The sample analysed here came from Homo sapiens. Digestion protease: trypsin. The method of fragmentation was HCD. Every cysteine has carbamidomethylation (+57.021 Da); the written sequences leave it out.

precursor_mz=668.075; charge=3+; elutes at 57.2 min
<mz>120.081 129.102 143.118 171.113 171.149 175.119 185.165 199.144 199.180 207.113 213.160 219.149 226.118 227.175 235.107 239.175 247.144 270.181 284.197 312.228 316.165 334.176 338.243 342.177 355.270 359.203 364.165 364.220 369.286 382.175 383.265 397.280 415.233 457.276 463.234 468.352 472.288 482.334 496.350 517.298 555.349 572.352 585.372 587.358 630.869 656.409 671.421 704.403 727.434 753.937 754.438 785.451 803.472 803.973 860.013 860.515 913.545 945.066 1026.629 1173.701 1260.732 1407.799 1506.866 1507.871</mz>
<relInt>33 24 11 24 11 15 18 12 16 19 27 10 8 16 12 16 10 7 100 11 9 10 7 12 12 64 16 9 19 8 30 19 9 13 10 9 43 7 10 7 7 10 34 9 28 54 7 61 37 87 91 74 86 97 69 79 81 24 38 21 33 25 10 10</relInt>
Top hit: LGILVVFSFIKEAILPSR
Confidence: 99%
Mods: none
Chemical formula: C97H160N22O23
Matched intensity: 90%
Cleavages seen: 16 of 17
Measured neutral mass: 2001.203 Da
Order taken from the database: P16-S17
Ions assigned: {"immonium F": 120.08, "a2": 143.12, "b2": 171.11, "int VV-CO": 171.15, "y1": 175.12, "int LV-CO": 185.17, "int VV": 199.14, "int IL-CO": 199.18, "int FS-CO": 207.11, "int LV": 213.16, "int VF-CO": 219.15, "int IL": 227.18, "int FS": 235.11, "int VF": 247.14, "b3": 284.20, "int LVV": 312.23, "int VFS-H2O": 316.17, "int VFS": 334.18, "y3-NH3": 342.18, "y3": 359.20, "int FSF-H2O": 364.17, "a4": 369.29, "int FSF": 382.18, "int GILV": 383.27, "b4": 397.28, "y8++": 457.28, "a5": 468.35, "y4": 472.29, "b5": 496.35, "y5": 585.37, "y10++": 587.36, "y11++": 630.87, "y6": 656.41, "y12++": 704.40, "y13++": 753.94, "y13++ M+1": 754.44, "y7": 785.45, "y14++": 803.47, "y14++ M+1": 803.97, "y15++": 860.01, "y15++ M+1": 860.52, "y8": 913.55, "y17++": 945.07, "y9": 1026.63, "y10": 1173.70, "y11": 1260.73, "y12": 1407.80, "y13": 1506.87, "y13 M+1": 1507.87}